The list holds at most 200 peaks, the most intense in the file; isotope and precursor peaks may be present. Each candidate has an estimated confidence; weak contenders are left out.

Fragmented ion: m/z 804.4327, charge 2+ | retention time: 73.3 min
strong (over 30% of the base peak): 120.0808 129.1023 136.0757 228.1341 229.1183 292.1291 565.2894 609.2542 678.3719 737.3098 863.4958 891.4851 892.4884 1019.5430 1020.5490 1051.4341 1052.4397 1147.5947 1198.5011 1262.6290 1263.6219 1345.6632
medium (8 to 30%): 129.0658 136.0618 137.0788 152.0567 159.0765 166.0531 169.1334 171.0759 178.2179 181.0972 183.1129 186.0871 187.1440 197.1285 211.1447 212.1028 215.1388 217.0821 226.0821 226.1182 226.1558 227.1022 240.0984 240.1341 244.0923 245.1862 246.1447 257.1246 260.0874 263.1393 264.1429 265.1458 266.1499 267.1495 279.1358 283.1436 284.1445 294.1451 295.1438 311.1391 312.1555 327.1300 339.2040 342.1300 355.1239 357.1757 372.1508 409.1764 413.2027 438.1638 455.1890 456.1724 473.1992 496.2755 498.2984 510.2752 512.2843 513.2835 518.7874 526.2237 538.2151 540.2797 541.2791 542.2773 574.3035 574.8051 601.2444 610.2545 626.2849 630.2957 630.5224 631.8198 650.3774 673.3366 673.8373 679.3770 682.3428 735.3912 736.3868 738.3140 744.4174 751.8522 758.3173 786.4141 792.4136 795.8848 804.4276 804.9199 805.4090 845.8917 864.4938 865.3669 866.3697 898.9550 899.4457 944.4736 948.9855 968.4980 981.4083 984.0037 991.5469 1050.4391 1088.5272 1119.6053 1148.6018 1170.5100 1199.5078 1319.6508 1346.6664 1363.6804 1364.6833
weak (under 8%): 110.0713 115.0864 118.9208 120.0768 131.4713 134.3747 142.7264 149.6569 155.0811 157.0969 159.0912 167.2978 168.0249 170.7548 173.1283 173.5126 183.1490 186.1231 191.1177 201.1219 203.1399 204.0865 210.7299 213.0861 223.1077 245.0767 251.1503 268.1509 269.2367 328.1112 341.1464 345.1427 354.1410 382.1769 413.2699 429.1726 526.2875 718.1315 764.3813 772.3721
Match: FFNRIGGVQQDTIL, 99%
Modified residues: none | Elemental formula: C73H114N20O21 | Monoisotopic mass: 1606.8467 Da | Mass error: +2.6 ppm | Bond coverage: 10 of 13 | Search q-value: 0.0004 | Protein match: Prohibitin-2 (PHB2, Q99623) | Organism: Homo sapiens | Measured neutral mass: 1606.851 Da
Peak assignments:
891.4851	b_8
1019.5430	b_9
120.0808	Imm-F
565.2894	b_4
228.1341	int(IGG)
1262.6290	b_11
678.3719	b_5
1020.5490	b_9 iso1
892.4884	b_8 iso1
1345.6632	b_12-H2O
1263.6219	b_11 iso1
1147.5947	b_10
267.1495	a_2
1363.6804	b_12
1346.6664	b_12-H2O iso1
327.1300	int(QDT-H2O)
1364.6833	b_12 iso1
574.3035	b_10²⁺
804.4276	precursor²⁺
673.8373	b_12-H2O²⁺ iso1
1148.6018	b_10 iso1
792.4136	b_7
295.1438	b_2
991.5469	a_9
735.3912	b_6
245.1862	y_2
673.3366	b_12-H2O²⁺
1119.6053	a_10
679.3770	b_5 iso1
372.1508	int(QQD)
650.3774	a_5
631.8198	b_11²⁺
682.3428	b_12²⁺
510.2752	b_9²⁺
574.8051	b_10²⁺ iso1
473.1992	int(QQDT)
345.1427	int(QDT)
268.1509	a_2 iso1

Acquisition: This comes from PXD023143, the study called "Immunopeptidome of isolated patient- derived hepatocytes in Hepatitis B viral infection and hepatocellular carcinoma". Taxon: Homo sapiens. Recorded for this sample: extract: HLA-I bound peptides (immunoprecipitation). Which protease was used? None; the peptides were measured undigested. Run on Orbitrap Fusion Lumos, fragmented with HCD.